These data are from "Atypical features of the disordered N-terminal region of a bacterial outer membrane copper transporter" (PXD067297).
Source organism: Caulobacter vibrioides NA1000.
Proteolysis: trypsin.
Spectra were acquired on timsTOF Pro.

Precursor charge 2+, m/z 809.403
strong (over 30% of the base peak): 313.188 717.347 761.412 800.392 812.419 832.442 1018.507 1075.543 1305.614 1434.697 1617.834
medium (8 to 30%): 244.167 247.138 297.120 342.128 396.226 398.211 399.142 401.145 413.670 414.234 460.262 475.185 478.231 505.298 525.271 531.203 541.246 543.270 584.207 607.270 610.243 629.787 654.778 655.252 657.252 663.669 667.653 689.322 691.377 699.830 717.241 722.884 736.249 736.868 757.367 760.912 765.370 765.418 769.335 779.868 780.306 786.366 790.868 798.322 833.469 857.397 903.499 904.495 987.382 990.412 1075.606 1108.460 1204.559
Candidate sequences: {"ALQTEGDAAAANSSLAK": 0.99}
Modifications: none; Chemical formula: C66H112N20O27; Calculated mass: 1616.8006 Da; Share of listed intensity explained: 46%; Bonds covered: 9 of 16; Protein match: Peptidase, M16 family (CCNA_03699, A0A0H3CC94); Protein's organism: Caulobacter vibrioides; Precursor neutral mass: 1616.791 Da; Termini: one end was not made by the enzyme
Assigned peaks: y15 2+ (717.347); y12 (1075.543); p-H2O 2+ (800.392); y11 (1018.507); y14 (1305.614); y8 (761.412); b3 (313.188); y9 (832.442); b8 (786.366); b5-H2O (525.271); b5 (543.270); y10 (903.499); y13 (1204.559); y5 (505.298); b4 (414.234); b9 (857.397); b4-H2O (396.226); y16-NH3 2+ (765.370); b8-NH3 (769.335)